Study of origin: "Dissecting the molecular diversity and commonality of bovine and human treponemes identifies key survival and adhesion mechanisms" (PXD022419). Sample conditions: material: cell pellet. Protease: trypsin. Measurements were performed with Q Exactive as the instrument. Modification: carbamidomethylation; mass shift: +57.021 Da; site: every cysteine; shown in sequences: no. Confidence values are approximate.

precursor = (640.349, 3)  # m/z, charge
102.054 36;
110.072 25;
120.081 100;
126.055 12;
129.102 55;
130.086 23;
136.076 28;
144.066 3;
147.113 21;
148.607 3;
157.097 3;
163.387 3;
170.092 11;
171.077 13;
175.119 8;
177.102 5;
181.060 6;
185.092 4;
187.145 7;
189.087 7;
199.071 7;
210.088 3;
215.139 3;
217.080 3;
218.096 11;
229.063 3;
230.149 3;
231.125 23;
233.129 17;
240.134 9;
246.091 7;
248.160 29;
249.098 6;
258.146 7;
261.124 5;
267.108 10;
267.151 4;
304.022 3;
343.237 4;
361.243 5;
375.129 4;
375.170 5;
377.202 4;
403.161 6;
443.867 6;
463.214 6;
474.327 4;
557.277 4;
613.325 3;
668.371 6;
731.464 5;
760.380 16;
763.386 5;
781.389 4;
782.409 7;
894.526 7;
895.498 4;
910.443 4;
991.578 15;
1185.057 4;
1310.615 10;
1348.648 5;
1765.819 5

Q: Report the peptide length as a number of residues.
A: It has 17 residues.

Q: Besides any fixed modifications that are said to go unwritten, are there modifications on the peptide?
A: No, there is none to report.

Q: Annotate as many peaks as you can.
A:
ion	m/z
y1	147.113
y2	248.160
y3	361.243
y4	474.327
y7	731.464
y8	894.526
y9	991.578
y16++	895.498
b2	217.080
y1-H2O	129.102
y1-NH3	130.086
y2-H2O	230.149
y3-H2O	343.237
b2-H2O	199.071
b4-H2O	403.161
b7-H2O	781.389
b8-H2O	910.443
a1	102.054
a2	189.087
int LT-CO	187.145
int LT	215.139
int PY-CO	233.129
int GTV-H2O	240.134
int HE-H2O	249.098
int GTV	258.146
int PY	261.124
int HE	267.108
immonium H	110.072
immonium F	120.081
immonium Y	136.076

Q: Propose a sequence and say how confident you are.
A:
- ESGFIKHEPYGTVLLTK (confidence 99%)

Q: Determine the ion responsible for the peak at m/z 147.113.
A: That peak, m/z 147.113, is y1: the last residue (K), charge 1+.

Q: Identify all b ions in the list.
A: b2.

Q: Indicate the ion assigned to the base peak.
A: That peak, m/z 120.081, is immonium F: the immonium ion of phenylalanine.